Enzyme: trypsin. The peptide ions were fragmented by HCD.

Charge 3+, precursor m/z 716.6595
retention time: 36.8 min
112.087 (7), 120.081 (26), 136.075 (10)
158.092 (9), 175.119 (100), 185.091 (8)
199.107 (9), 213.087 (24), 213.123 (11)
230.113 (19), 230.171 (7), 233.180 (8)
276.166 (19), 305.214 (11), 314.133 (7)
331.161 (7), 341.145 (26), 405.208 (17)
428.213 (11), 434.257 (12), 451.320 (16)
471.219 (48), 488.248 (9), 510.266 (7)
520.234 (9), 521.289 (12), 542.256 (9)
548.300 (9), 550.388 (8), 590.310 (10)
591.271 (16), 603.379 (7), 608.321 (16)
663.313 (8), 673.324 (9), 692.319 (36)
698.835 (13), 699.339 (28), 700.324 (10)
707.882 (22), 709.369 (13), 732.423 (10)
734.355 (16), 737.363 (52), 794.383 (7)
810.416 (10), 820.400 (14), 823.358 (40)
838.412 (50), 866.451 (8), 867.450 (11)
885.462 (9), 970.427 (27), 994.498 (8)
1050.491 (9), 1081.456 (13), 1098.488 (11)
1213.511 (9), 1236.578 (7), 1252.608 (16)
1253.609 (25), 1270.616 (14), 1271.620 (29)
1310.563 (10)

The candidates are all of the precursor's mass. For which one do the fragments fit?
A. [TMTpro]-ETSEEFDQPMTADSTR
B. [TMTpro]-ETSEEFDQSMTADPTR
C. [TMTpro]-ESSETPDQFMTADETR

C, [TMTpro]-ESSETPDQFMTADETR.

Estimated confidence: almost certain, 99%
Assignments:
- 112.087: immonium R-NH3
- 120.081: immonium F
- 158.092: y1-NH3
- 175.119: y1
- 185.091: int(PD-CO)
- 199.107: int(TP)
- 213.087: int(PD)
- 276.166: y2
- 305.214: intact tag
- 314.133: int(TPD)
- 341.145: int(PDQ)
- 405.208: y3
- 434.257: b1
- 520.234: y4
- 521.289: b2
- 590.310: b3-H2O
- 591.271: y5
- 608.321: b3
- 692.319: y6
- 709.369: a4
- 737.363: b4
- 810.416: a5
- 820.400: b5-H2O
- 823.358: y7
- 838.412: b5
- 970.427: y8
- 1050.491: b7
- 1081.456: y9-NH3
- 1098.488: y9
- 1213.511: y10
- 1310.563: y11